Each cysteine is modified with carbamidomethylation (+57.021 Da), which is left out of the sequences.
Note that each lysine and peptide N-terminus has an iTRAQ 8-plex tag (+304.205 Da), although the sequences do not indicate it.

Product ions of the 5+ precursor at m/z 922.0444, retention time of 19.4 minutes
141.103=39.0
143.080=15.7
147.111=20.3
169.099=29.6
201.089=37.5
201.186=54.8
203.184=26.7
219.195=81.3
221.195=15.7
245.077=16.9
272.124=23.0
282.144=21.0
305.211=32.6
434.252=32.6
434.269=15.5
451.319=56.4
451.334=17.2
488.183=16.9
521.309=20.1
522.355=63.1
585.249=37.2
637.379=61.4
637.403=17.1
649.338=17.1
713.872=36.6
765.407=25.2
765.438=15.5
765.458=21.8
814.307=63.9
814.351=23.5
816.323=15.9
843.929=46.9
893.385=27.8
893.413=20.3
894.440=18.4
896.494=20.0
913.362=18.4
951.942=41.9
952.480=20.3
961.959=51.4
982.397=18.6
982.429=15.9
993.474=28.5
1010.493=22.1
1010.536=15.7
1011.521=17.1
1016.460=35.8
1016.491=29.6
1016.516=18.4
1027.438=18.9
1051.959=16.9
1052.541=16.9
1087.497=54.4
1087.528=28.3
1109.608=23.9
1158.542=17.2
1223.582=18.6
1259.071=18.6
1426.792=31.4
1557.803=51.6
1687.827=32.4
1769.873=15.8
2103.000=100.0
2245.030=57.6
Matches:
1. ESAGEDTKMETDEAAAAEAPAPPSSTDNDVNMQDAK (confidence 0.99)
Chemical formula: C168[13C]21H305N50[15N]3O75S2
Error: +2.6 ppm
Bond coverage: 19 of 35
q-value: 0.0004
Matched peaks: int EAA (272.124) | int PPS (282.144) | cleaved tag (305.211) | b1 (434.252) | y1 (451.319) | y2 (522.355) | int PPSSTD (585.249) | y3 (637.379) | b4 (649.338) | b8^2 (713.872) | y4 (765.438) | b10^2 (843.929) | b6 (893.413) | b11^2 (894.440) | y5 (896.494) | y15^2 (961.959) | y6 (1010.536) | b13^2 (1016.491) | b15^2 (1087.528) | y7 (1109.608) | b17^2 (1158.542) | b9 (1557.803) | b11-18 (1769.873) | b14 (2103.000)

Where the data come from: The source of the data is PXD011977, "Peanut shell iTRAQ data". Sample from Arachis hypogaea. Recorded for this sample: run type: fraction series; material: shell; extract: high-pH reversed-phase peptide fraction; itraq channels: mixed treatment conditions. Enzymatic digestion was performed using trypsin. Instrument for these spectra: TripleTOF 5600.